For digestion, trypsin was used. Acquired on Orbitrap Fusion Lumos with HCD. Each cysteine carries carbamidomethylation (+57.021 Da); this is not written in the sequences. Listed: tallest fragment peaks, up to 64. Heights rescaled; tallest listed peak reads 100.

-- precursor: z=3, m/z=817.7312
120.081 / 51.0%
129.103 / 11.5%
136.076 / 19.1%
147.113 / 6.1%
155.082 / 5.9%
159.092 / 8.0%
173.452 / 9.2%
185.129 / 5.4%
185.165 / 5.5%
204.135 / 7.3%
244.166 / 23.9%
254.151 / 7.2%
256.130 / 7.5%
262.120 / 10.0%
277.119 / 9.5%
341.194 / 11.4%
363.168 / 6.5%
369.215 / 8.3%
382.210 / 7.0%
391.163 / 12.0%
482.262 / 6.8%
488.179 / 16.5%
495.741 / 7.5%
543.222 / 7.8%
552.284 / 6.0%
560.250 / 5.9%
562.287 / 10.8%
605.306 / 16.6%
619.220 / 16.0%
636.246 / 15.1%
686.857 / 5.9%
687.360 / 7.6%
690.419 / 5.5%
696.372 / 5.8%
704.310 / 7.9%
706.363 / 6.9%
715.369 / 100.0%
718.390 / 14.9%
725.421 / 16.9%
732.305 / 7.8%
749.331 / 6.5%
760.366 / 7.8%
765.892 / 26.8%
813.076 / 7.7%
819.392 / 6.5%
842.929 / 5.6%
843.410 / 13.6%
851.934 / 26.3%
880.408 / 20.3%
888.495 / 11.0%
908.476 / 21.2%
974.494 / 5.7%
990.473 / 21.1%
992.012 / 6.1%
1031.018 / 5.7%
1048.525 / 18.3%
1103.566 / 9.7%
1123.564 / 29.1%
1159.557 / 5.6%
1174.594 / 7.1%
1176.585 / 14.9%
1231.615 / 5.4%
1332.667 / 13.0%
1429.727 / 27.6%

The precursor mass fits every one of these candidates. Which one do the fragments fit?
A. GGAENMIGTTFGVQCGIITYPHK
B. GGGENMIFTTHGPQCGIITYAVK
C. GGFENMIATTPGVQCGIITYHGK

C; GGFENMIATTPGVQCGIITYHGK. Matched b and y ions by option: 2 for A, 1 for B and 19 for C.

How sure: 99%
Assignments: 147.113 is y1 | 204.135 is y2 | 341.194 is y3 | 605.306 is y5 | 718.390 is y6 | 888.495 is y8 | 1048.525 is y9 | 1176.585 is y10 | 1332.667 is y12 | 1429.727 is y13 | 715.369 is y13^2 | 765.892 is y14^2 | 851.934 is y16^2 | 908.476 is y17^2 | 1031.018 is y19^2 | 262.120 is b3 | 391.163 is b4 | 636.246 is b6 | 749.331 is b7 | 129.103 is y1-H2O | 1159.557 is y10-NH3 | 706.363 is y13-H2O^2 | 842.929 is y16-H2O^2 | 488.179 is b5-NH3 | 619.220 is b6-NH3 | 732.305 is b7-NH3 | 363.168 is a4 | 155.082 is internal-PG | 185.129 is internal-IA | 254.151 is internal-PGV | 256.130 is internal-TPG | 277.119 is internal-FE | 382.210 is internal-PGVQ | 120.081 is Imm-F | 136.076 is Imm-Y